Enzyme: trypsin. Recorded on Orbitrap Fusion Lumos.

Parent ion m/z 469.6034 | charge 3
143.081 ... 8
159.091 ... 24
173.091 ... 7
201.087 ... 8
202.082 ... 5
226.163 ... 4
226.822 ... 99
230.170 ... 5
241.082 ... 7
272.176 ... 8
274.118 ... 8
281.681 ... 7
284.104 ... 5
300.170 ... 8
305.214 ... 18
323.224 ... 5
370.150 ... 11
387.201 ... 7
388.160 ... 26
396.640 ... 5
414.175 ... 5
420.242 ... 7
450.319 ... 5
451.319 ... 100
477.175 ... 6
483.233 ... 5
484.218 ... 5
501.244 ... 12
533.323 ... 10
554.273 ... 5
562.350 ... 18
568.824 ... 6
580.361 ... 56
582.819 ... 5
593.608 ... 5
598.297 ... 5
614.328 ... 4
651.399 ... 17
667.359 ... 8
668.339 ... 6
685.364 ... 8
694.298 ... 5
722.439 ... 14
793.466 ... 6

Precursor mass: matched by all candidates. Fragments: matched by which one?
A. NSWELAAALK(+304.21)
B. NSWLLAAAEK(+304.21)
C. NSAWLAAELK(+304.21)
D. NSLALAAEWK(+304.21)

Chosen: B (NSWLLAAAEK(+304.21)). Matched b and y ion counts: 4 for A, 11 for B, 3 for C and 3 for D.

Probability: 99%
Fragment ions:
m/z 143.081: internal AA
m/z 159.091: imm. W
m/z 173.091: internal AE-28
m/z 201.087: internal AE
m/z 202.082: b2
m/z 226.163: y1^2+
m/z 272.176: internal WL-28
m/z 274.118: internal SW
m/z 281.681: y2-18^2+
m/z 300.170: internal WL
m/z 305.214: intact tag
m/z 370.150: b3-18
m/z 387.201: internal SWL
m/z 388.160: b3
m/z 451.319: y1
m/z 483.233: b4-18
m/z 484.218: b4-17
m/z 501.244: b4
m/z 562.350: y2-18
m/z 580.361: y2
m/z 614.328: b5
m/z 651.399: y3
m/z 667.359: b6-18
m/z 668.339: b6-17
m/z 685.364: b6
m/z 722.439: y4
m/z 793.466: y5